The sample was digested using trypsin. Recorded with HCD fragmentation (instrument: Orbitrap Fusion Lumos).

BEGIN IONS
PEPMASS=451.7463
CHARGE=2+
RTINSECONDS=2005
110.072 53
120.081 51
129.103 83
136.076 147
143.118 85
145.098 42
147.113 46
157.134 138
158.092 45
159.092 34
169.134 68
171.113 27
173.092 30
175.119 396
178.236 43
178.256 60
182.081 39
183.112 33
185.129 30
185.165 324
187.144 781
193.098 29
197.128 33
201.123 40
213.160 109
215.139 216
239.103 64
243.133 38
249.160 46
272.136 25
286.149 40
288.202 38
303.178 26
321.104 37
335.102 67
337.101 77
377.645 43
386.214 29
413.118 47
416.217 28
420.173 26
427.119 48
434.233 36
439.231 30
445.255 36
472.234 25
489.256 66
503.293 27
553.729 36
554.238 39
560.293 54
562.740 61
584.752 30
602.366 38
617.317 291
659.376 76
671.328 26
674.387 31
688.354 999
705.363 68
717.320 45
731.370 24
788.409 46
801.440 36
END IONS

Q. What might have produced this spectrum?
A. TLAGAWQR (0.99)

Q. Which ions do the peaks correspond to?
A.
| m/z | ion |
|---|---|
| 157.134 | int. LA-CO |
| 158.092 | y1-NH3+ |
| 159.092 | imm. W |
| 175.119 | y1+ |
| 185.129 | int. LA |
| 187.144 | a2+ |
| 197.128 | b2-H2O+ |
| 215.139 | b2+ |
| 272.136 | y4-NH3++ |
| 286.149 | y2-NH3+ |
| 303.178 | y2+ |
| 472.234 | y3-NH3+ |
| 489.256 | y3+ |
| 560.293 | y4+ |
| 617.317 | y5+ |
| 671.328 | y6-NH3+ |
| 688.354 | y6+ |
| 801.440 | y7+ |

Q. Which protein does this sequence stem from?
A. Peptidase M20 domain-containing protein 2 (Moth_2292, Q2RG60), residues 287 to 294 (other genes whose proteins hold it: 1).

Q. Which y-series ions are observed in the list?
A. y1, y2, y3, y4, y5, y6 and y7.

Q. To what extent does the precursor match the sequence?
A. Error in ppm: +1.2 (calculated m/z 451.7458).

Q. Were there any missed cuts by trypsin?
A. There are none.